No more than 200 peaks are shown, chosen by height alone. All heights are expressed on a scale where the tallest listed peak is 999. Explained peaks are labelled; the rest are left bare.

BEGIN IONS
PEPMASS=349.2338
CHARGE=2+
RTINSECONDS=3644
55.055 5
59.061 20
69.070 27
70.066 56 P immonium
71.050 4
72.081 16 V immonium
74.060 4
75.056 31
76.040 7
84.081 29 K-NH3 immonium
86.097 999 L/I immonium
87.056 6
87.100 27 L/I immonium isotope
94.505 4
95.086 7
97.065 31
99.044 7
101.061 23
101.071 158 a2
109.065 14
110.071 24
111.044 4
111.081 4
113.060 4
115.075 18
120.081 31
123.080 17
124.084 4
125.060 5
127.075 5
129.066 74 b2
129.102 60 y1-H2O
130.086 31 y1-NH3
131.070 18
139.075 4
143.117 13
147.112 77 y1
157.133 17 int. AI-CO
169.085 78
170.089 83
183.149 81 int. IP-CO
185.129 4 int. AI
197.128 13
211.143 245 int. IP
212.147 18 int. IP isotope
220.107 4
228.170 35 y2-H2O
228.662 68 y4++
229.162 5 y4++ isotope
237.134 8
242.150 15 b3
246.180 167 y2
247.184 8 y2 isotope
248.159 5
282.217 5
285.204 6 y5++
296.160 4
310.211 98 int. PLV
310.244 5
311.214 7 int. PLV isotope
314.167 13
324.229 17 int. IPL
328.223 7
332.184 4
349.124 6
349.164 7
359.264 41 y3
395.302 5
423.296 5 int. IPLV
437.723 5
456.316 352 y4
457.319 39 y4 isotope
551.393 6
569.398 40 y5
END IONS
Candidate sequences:
1. GAIPLVK | 0.98
Modified residues: none; Chemical formula: C33H60N8O8; Bond coverage: 5 of 6; Taxon: Chlamydomonas reinhardtii; Observed mass: 696.453 Da

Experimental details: Sample from Chlamydomonas reinhardtii. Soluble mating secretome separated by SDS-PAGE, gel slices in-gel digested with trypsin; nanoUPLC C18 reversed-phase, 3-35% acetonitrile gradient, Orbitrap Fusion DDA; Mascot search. Conditions of this sample: material: soluble secretome of mating gametes; extract: SDS-PAGE gel slice, tryptic digest. The digest was prepared with trypsin. Recorded on Orbitrap Fusion.